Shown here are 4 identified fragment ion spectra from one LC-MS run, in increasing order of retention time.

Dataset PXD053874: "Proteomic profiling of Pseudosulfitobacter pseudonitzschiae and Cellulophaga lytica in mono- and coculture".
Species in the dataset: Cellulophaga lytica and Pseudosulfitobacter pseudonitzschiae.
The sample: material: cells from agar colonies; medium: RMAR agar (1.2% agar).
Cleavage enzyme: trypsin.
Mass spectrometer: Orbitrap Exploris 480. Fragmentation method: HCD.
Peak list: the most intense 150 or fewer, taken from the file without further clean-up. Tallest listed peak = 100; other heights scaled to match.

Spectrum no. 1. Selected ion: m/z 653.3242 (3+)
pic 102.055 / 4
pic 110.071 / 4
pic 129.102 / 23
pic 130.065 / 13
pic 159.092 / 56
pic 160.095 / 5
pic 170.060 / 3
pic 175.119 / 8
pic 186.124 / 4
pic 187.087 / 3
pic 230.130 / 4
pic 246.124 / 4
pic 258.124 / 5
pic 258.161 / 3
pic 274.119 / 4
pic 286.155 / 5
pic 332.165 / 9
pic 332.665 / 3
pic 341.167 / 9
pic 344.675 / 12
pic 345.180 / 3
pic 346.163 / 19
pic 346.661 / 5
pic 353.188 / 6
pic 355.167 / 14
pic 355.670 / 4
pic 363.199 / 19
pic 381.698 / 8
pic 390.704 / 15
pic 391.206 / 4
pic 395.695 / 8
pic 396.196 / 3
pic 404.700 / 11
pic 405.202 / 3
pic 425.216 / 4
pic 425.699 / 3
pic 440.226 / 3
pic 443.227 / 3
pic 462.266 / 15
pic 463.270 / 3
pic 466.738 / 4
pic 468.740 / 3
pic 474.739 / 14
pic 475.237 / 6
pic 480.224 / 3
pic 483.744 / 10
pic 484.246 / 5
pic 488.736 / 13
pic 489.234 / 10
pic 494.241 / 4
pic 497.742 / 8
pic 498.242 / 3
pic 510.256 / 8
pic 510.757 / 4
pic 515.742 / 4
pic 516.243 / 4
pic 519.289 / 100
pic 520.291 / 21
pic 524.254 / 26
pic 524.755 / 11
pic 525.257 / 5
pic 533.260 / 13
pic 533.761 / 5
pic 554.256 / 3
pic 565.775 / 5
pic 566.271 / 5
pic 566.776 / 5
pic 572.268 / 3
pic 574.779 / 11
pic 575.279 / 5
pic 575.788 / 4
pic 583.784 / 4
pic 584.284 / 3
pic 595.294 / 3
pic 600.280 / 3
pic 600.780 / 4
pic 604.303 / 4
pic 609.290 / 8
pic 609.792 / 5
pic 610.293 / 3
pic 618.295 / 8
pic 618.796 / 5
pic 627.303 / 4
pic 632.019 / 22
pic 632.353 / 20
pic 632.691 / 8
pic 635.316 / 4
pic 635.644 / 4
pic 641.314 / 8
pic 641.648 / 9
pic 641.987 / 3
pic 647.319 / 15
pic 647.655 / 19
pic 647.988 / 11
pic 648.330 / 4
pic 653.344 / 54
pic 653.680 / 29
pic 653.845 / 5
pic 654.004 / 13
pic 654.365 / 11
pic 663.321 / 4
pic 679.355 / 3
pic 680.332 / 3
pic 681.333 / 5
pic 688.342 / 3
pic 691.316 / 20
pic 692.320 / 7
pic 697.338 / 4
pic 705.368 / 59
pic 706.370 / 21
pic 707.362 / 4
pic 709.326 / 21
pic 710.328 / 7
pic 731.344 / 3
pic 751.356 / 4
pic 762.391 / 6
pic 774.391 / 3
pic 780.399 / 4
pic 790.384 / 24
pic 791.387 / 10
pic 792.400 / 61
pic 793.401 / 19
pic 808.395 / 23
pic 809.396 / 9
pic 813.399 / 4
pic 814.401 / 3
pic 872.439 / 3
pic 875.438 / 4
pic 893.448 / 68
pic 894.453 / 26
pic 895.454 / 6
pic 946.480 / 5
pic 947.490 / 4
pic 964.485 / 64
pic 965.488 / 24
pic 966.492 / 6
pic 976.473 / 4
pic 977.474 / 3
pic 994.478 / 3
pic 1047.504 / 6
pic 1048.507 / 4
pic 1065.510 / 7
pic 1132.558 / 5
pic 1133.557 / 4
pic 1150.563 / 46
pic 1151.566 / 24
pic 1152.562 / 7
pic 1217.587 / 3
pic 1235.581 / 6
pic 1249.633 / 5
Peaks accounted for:
- 175.119: y(1) +R
- 363.199: y(3) +ST
- 462.266: y(4) +V
- 519.289: y(5) +G
- 705.368: y(6) +W
- 353.188: y(6)++
- 792.400: y(7) +S
- 893.448: y(8) +T
- 964.485: y(9) +A
- 1150.563: y(10) +W
- 1249.633: y(11) +V
- 443.227: b(4)
- 572.268: b(5) +E
- 709.326: b(6) +H
- 355.167: b(6)++
- 808.395: b(7) +V
- 404.700: b(7)++
- 994.478: b(8) +W
- 497.742: b(8)++
- 1065.510: b(9) +A
- 533.260: b(9)++
- 583.784: b(10)++ +T
- 627.303: b(11)++ +S
- 688.342: y(6)-NH3
- 344.675: y(6)-NH3++
- 774.391: y(7)-H2O
- 875.438: y(8)-H2O
- 946.480: y(9)-H2O
- 1132.558: y(10)-H2O
- 813.399: y(14)-H2O++
- 425.216: b(4)-H2O
- 554.256: b(5)-H2O
- 691.316: b(6)-H2O
- 346.163: b(6)-H2O++
- 790.384: b(7)-H2O
- 395.695: b(7)-H2O++
- 976.473: b(8)-H2O
- 488.736: b(8)-H2O++
- 1047.504: b(9)-H2O
- 524.254: b(9)-H2O++
- 574.779: b(10)-H2O++
- 1235.581: b(11)-H2O
- 618.295: b(11)-H2O++
- 102.055: a(1)
- 681.333: a(6)
- 780.399: a(7)
- 647.319: prec-H2O+++
- 186.124: internal GK
- 230.130: internal WA-CO
- 246.124: internal SW-CO
- 258.124: internal WA
- 258.161: internal VW-CO
- 274.119: internal SW
- 286.155: internal VW
- 110.071: H immonium
- 159.092: W immonium
- 160.095: W immonium isotope
- 345.180: y(6)-NH3++ isotope
- 346.661: b(6)-H2O++ isotope
- 355.670: b(6)++ isotope
- 396.196: b(7)-H2O++ isotope
- 405.202: b(7)++ isotope
- 463.270: y(4) isotope
- 489.234: b(8)-H2O++ isotope
- 498.242: b(8)++ isotope
- 520.291: y(5) isotope
- 524.755: b(9)-H2O++ isotope
- 525.257: b(9)-H2O++ 2nd isotope
- 533.761: b(9)++ isotope
- 575.279: b(10)-H2O++ isotope
- 584.284: b(10)++ isotope
- 618.796: b(11)-H2O++ isotope
- 647.655: prec-H2O+++ isotope
- 647.988: prec-H2O+++ 2nd isotope
- 692.320: b(6)-H2O isotope
- 706.370: y(6) isotope
- 710.328: b(6) isotope
- 791.387: b(7)-H2O isotope
- 793.401: y(7) isotope
- 809.396: b(7) isotope
- 894.453: y(8) isotope
- 895.454: y(8) 2nd isotope
- 947.490: y(9)-H2O isotope
- 965.488: y(9) isotope
- 966.492: y(9) 2nd isotope
- 977.474: b(8)-H2O isotope
- 1048.507: b(9)-H2O isotope
- 1133.557: y(10)-H2O isotope
- 1151.566: y(10) isotope
- 1152.562: y(10) 2nd isotope
Peptide call: EGKQEHVWATSWGVSTR
Conf.: high, 99%
Could also be: none in contention
Mods: none; Intensity explained: 72%; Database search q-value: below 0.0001

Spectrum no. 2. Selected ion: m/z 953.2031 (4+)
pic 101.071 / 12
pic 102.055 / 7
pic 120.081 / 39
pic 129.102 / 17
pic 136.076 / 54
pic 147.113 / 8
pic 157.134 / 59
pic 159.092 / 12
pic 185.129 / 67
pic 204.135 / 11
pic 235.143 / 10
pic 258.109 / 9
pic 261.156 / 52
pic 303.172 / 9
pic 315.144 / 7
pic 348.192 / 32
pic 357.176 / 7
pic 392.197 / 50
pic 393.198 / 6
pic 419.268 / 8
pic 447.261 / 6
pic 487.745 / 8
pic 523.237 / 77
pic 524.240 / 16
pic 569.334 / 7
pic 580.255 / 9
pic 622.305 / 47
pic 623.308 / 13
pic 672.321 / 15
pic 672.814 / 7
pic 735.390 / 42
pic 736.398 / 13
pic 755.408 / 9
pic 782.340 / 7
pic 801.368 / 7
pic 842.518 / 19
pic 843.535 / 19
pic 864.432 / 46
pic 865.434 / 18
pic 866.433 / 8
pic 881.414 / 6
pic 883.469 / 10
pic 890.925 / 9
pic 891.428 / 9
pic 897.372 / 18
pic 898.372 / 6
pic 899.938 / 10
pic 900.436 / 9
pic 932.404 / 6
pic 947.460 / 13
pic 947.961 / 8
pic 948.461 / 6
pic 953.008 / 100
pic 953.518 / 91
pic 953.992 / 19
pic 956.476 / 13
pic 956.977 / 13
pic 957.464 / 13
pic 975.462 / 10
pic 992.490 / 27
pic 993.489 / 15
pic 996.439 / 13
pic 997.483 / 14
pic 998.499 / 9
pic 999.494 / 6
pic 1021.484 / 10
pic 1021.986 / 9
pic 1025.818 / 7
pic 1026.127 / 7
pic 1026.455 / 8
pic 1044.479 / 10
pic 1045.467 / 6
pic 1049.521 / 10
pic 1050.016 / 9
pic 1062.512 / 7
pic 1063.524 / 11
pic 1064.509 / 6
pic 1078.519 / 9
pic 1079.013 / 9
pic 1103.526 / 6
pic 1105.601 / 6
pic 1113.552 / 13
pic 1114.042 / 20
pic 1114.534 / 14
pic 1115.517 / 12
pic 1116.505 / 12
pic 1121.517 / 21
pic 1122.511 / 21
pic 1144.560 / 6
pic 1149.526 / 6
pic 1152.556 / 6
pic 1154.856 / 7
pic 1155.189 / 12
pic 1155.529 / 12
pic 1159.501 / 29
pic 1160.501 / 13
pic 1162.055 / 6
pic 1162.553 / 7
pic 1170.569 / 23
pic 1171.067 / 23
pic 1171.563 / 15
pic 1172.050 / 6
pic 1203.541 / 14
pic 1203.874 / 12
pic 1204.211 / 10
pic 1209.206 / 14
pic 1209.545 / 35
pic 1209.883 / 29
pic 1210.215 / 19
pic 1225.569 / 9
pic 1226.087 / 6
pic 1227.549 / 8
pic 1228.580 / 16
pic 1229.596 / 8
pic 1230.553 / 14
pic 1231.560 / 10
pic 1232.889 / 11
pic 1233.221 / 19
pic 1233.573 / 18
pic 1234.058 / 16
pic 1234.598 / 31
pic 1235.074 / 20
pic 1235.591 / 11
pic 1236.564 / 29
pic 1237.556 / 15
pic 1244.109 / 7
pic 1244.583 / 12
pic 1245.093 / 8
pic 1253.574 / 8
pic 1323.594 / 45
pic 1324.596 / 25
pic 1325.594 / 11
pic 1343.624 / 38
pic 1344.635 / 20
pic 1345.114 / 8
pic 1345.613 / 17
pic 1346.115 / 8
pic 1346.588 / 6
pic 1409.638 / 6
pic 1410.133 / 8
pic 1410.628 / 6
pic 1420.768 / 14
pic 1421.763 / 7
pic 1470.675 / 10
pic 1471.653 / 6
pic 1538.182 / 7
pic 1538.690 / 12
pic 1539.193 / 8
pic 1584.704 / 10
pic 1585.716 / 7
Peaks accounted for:
- 147.113: y(1) +K
- 204.135: y(2) +G
- 261.156: y(3) +G
- 392.197: y(4) +M
- 523.237: y(5) +M
- 622.305: y(6) +V
- 735.390: y(7) +L
- 864.432: y(8) +E
- 992.490: y(9) +Q
- 1236.564: y(11) +DE
- 1323.594: y(12) +S
- 1470.675: y(13) +F
- 1584.704: y(14) +N
- 185.129: b(2) +IA
- 348.192: b(3) +Y
- 447.261: b(4) +V
- 1115.517: b(10)
- 1343.624: b(12) +ID
- 672.321: b(12)++
- 899.938: b(16)++
- 956.476: b(17)++ +I
- 1049.521: b(18)++ +W
- 1113.552: b(19)++ +Q
- 1170.569: b(20)++ +N
- 1244.109: b(21)++ +F
- 1409.638: b(24)++ +SDE
- 129.102: y(1)-H2O
- 975.462: y(9)-NH3
- 487.745: y(9)-H2O++
- 1103.526: y(10)-H2O
- 1225.569: y(21)-NH3++
- 890.925: b(16)-H2O++
- 1162.055: b(20)-NH3++
- 157.134: a(2)
- 419.268: a(4)
- 258.109: internal EQ
- 315.144: internal WQ
- 755.408: internal PEKTIW
- 101.071: Q immonium
- 102.055: E immonium
- 120.081: F immonium
- 136.076: Y immonium
- 159.092: W immonium
- 393.198: y(4) isotope
- 524.240: y(5) isotope
- 623.308: y(6) isotope
- 736.398: y(7) isotope
- 865.434: y(8) isotope
- 866.433: y(8) 2nd isotope
- 891.428: b(16)-H2O++ isotope
- 900.436: b(16)++ isotope
- 956.977: b(17)++ isotope
- 993.489: y(9) isotope
- 1050.016: b(18)++ isotope
- 1162.553: b(20)-NH3++ isotope
- 1171.067: b(20)++ isotope
- 1171.563: b(20)++ 2nd isotope
- 1324.596: y(12) isotope
- 1325.594: y(12) 2nd isotope
- 1344.635: b(12) isotope
- 1410.133: b(24)++ isotope
- 1410.628: b(24)++ 2nd isotope
- 1585.716: y(14) isotope
Peptide call: IAYVDQSHSNIDPEKTIWQNFSDEQELVMMGGK
Conf.: high, 99%
Could also be: none in contention
Mods: none; Intensity explained: 51%; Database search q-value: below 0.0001

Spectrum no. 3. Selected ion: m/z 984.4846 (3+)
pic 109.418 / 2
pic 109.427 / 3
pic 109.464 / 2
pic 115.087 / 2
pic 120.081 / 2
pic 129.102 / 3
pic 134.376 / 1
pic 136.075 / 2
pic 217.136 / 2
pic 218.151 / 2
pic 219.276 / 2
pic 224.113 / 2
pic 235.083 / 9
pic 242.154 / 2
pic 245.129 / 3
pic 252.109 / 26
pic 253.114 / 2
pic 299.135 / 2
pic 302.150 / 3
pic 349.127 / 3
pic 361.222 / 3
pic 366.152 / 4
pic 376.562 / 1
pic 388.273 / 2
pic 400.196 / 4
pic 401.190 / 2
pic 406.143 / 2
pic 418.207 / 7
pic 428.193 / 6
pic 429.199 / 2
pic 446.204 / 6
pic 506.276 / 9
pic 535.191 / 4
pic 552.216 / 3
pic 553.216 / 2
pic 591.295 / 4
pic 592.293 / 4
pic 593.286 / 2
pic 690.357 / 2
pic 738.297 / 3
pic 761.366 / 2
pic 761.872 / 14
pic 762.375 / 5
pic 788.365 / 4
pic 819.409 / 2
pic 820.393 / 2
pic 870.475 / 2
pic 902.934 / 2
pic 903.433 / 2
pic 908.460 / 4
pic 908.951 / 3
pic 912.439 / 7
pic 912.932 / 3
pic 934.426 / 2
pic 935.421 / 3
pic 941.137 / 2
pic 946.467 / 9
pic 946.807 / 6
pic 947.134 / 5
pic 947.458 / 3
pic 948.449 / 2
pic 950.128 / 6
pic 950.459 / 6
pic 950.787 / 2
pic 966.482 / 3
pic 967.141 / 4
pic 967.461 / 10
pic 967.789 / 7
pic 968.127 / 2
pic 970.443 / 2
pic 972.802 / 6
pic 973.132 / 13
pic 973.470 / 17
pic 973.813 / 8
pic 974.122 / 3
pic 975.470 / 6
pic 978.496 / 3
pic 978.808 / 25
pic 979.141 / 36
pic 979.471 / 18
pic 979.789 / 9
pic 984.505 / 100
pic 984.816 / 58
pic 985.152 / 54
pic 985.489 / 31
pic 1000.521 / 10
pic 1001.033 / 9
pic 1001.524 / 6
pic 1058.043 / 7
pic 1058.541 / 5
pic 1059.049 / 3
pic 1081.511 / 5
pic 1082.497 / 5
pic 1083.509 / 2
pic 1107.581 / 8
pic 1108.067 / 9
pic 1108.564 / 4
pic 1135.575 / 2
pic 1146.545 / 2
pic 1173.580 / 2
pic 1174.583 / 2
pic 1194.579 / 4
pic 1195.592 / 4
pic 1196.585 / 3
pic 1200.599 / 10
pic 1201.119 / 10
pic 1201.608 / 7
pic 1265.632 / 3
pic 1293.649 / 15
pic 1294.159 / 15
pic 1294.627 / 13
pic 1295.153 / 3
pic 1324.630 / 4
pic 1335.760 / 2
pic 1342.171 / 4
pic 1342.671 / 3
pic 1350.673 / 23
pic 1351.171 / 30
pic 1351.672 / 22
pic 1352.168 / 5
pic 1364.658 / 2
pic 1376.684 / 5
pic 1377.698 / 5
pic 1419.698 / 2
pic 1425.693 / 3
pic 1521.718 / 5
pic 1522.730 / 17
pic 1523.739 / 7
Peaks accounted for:
- 506.276: y(4)
- 1135.575: y(10)
- 1376.684: y(12) +QL
- 908.460: y(16)++
- 1000.521: y(18)++ +AI
- 1058.043: y(19)++ +D
- 1107.581: y(20)++ +V
- 1200.599: y(21)++ +W
- 1293.649: y(23)++ +GE
- 1350.673: y(24)++ +N
- 946.467: y(25)+++ +H
- 252.109: b(2) +NH
- 366.152: b(3) +N
- 552.216: b(5) +GE
- 738.297: b(6) +W
- 788.365: b(14)++
- 245.129: y(2)-NH3
- 302.150: y(5)-H2O++
- 1342.171: y(24)-NH3++
- 235.083: b(2)-NH3
- 349.127: b(3)-NH3
- 406.143: b(4)-NH3
- 535.191: b(5)-NH3
- 224.113: a(2)
- 978.808: prec-NH3+++
- 253.114: b(2) isotope
- 553.216: b(5) isotope
- 946.807: y(25)+++ isotope
- 947.134: y(25)+++ 2nd isotope
- 979.141: prec-NH3+++ isotope
- 979.471: prec-NH3+++ 2nd isotope
- 1058.541: y(19)++ isotope
- 1059.049: y(19)++ 2nd isotope
- 1294.159: y(23)++ isotope
- 1342.671: y(24)-NH3++ isotope
- 1351.171: y(24)++ isotope
- 1351.672: y(24)++ 2nd isotope
- 1352.168: y(24)++ 3rd isotope
- 1377.698: y(12) isotope
Peptide call: NHNGEWVDAIARPDQLMINVGDMLSR
Conf.: fairly high, 90%
Could also be: none in contention
Mods: none; Intensity explained: 36%; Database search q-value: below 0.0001

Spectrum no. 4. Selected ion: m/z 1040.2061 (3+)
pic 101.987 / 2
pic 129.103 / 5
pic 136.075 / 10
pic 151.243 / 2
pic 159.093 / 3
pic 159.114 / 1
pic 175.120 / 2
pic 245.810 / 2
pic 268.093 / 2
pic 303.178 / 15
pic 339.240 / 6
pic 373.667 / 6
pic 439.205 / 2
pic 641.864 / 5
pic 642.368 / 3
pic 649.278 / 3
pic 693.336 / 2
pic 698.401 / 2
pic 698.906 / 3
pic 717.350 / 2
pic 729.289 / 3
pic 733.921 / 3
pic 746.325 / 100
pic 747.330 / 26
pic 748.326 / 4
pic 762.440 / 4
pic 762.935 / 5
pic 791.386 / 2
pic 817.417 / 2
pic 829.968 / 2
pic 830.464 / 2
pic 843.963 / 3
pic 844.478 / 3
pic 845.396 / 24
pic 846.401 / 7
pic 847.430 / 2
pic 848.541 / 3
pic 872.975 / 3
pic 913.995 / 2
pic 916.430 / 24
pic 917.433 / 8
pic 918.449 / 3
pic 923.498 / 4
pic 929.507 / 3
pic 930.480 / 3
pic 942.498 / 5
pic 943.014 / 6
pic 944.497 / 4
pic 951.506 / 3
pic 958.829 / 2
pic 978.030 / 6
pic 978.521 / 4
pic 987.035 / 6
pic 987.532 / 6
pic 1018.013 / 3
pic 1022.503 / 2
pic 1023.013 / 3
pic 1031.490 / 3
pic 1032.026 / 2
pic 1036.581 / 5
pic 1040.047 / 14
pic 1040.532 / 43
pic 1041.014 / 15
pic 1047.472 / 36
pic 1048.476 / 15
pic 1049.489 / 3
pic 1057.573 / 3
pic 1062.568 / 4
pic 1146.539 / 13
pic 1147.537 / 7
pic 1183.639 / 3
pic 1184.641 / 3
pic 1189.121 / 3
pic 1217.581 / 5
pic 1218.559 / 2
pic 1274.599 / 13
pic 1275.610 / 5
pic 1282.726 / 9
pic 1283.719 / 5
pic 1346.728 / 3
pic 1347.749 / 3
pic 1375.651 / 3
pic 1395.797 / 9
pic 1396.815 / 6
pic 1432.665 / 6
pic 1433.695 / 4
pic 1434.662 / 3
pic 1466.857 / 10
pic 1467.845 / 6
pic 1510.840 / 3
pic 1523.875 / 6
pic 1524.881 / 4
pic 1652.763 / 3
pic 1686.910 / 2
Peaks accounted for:
- 175.120: y(1) +R
- 303.178: y(2) +Q
- 649.278: y(5) +C[+71.0371]GD
- 746.325: y(6) +P
- 373.667: y(6)++
- 845.396: y(7) +V
- 916.430: y(8) +A
- 1047.472: y(9) +M
- 1146.539: y(10) +V
- 1217.581: y(11) +A
- 1274.599: y(12) +G
- 1375.651: y(13) +T
- 1432.665: y(14) +G
- 1652.763: y(16) +GY
- 339.240: b(3) +KPI
- 848.541: b(7)
- 1183.639: b(10) +GDY
- 1282.726: b(11) +V
- 641.864: b(11)++
- 1395.797: b(12) +L
- 698.401: b(12)++
- 1466.857: b(13) +A
- 733.921: b(13)++
- 1523.875: b(14) +G
- 762.440: b(14)++
- 1686.910: b(15) +Y
- 843.963: b(15)++
- 951.506: b(18)++ +GTG
- 987.035: b(19)++ +A
- 1036.581: b(20)++ +V
- 729.289: y(6)-NH3
- 913.995: b(17)-H2O++
- 942.498: b(18)-H2O++
- 943.014: b(18)-NH3++
- 978.030: b(19)-H2O++
- 136.075: Y immonium
- 159.093: W immonium
- 642.368: b(11)++ isotope
- 698.906: b(12)++ isotope
- 747.330: y(6) isotope
- 762.935: b(14)++ isotope
- 846.401: y(7) isotope
- 917.433: y(8) isotope
- 987.532: b(19)++ isotope
- 1048.476: y(9) isotope
- 1147.537: y(10) isotope
- 1184.641: b(10) isotope
- 1275.610: y(12) isotope
- 1283.719: b(11) isotope
- 1524.881: b(14) isotope
Peptide call: KPIPIWIGDYVLAGYGTGAVMAVPC[+71.0371]GDQR
Conf.: fairly high, 90%
Could also be: none in contention